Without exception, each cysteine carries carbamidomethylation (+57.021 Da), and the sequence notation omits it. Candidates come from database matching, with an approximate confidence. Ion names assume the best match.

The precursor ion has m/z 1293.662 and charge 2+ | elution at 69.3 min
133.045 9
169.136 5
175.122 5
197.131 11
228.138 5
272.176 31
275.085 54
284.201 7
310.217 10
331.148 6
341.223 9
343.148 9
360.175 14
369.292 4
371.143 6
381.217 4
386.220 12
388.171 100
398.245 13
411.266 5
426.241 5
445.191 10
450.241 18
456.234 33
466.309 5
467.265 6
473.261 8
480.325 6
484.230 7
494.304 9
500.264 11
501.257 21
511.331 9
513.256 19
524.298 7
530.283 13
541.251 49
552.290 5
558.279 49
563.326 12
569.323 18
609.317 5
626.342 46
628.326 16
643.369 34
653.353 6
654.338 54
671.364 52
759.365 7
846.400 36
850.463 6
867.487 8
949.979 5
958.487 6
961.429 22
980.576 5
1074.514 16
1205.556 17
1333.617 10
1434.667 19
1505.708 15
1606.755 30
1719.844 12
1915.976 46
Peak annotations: a1 (133.045); int. PV-CO (169.136); y1 (175.122); int. PV (197.131); int. NL (228.138); y2 (272.176); b2 (275.085); int. LLG (284.201); int. LPV (310.217); int. NLL (341.223); a3 (360.175); b3-NH3 (371.143); y3 (386.220); b3 (388.171); int. NLLG (398.245); int. PVIT (411.266); a4 (473.261); b4-NH3 (484.230); y4 (500.264); b4 (501.257); a5 (530.283); b5-NH3 (541.251); b5 (558.279); y5 (628.326); a6 (643.369); b6-H2O (653.353); b6-NH3 (654.338); b6 (671.364); y6 (759.365); y7 (846.400); b8-NH3 (850.463); b8 (867.487); y17-NH3 2+ (949.979); y17 2+ (958.487); y8 (961.429); b9 (980.576); y9 (1074.514); y10 (1205.556); y11 (1333.617); y12 (1434.667); y13 (1505.708); y14 (1606.755); y15 (1719.844); y17 (1915.976)
First choice: CNLLGLPVITATQMLDSMQNNPR
Match confidence: 0.99
Modified residues: only the fixed ones
Share of listed intensity explained: 79%
Cleavages seen: 20 of 22
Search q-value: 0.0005
Taxon: Brochothrix thermosphacta
Observed mass: 2585.309 Da
Order taken from the database: C1-N2, P7-V8

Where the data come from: Sample conditions: material: bacterial cells; medium: meat simulation medium; time: exponential growth phase. Proteolytic enzyme: trypsin. Setup: Q Exactive HF-X, HCD.